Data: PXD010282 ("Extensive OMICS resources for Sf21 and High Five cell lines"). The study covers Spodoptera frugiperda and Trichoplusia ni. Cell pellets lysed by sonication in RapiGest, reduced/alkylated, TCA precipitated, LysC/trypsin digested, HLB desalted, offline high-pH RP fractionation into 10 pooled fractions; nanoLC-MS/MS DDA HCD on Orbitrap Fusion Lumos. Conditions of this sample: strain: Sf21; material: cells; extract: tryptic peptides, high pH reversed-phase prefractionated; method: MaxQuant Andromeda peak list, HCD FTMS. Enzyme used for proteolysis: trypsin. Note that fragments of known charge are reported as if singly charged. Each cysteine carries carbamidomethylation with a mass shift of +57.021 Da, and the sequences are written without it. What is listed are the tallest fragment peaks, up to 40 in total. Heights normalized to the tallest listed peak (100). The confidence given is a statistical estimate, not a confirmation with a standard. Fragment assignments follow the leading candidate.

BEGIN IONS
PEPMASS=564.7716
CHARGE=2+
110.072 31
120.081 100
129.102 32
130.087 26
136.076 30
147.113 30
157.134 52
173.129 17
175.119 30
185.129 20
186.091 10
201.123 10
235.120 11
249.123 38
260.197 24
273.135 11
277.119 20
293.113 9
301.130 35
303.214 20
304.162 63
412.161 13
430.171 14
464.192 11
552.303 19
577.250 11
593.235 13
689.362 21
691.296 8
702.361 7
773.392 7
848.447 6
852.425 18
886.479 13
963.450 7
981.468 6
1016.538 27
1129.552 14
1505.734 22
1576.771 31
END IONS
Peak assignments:
  110.07 imm. H
  120.08 imm. F
  129.10 y1-H2O
  130.09 y1-NH3
  136.08 imm. Y
  147.11 y1
  249.12 a2
  260.20 y2
  273.14 internal YH-CO
  277.12 b2
  293.11 internal EY
  301.13 internal YH
  412.16 internal EYH-H2O
  430.17 internal EYH
  464.19 internal YHY
  552.30 y4
  593.24 internal EYHY
  689.36 y5
  852.43 y6
  963.45 y7-H2O
  981.47 y7
Best candidate: FEYHYELK
Confidence in the match: high
Mods: none
Molecular formula: C55H73N11O15
Intensity explained: 57%
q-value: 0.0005
Residues whose order the peaks leave open: Y5-E6